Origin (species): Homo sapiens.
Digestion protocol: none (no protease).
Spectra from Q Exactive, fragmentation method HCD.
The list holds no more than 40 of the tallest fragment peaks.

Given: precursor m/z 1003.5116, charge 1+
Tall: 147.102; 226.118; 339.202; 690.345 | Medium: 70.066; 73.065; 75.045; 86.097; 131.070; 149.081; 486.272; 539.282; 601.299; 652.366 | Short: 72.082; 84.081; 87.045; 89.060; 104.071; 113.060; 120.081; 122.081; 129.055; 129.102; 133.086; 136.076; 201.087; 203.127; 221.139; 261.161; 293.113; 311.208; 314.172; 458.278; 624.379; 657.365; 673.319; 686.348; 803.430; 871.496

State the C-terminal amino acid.
A = alanine.

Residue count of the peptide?
Residues: 9.

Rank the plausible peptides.
AEIPQIFDA - very strong

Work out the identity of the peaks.
690.345 is y(6), 803.430 is y(7), 201.087 is b(2), 314.172 is b(3), 539.282 is b(5), 652.366 is b(6), 673.319 is y(6)-NH3, 339.202 is int. IPQ, 486.272 is int. PQIF, 601.299 is int. PQIFD, 70.066 is immonium P, 86.097 is immonium L/I, 120.081 is immonium F

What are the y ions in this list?
y6 and y7.